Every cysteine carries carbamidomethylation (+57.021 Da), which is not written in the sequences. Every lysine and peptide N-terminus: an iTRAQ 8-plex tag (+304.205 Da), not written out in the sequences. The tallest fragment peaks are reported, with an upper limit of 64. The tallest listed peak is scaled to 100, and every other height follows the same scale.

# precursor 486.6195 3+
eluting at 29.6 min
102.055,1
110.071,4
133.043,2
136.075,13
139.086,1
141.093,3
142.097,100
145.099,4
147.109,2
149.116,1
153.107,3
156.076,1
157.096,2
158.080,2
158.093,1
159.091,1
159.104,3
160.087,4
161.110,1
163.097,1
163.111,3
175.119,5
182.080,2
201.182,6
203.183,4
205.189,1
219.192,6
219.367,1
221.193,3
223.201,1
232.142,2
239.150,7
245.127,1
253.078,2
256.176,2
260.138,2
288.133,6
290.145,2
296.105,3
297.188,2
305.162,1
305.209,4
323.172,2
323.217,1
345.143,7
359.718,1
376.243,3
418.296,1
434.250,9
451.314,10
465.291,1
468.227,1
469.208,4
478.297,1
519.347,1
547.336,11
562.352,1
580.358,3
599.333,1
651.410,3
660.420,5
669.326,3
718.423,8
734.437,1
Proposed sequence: EIIM(ox)AEK (probable)
Modified residues: oxidation on M4
Molecular formula: C50[13C]14H112N14[15N]2O19S
Mass error: -3.7 ppm
Share of listed intensity explained: 15%
Cleavages seen: 5 of 6
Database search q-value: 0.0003
Precursor neutral mass: 1456.837 Da
Explained peaks:
- immonium E, 102.055
- cleaved tag, 305.209
- b1+, 434.250
- y1+, 451.314
- a2+, 519.347
- b2+, 547.336
- y2-H2O+, 562.352
- y2+, 580.358
- b3+, 660.420

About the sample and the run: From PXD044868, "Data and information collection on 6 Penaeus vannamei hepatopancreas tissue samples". Origin (species): Penaeus vannamei. The sample: material: hepatopancreas; treatment: white spot syndrome virus infection; time: 12 h post infection. The enzyme used for digestion was trypsin. MS used: Q Exactive HF.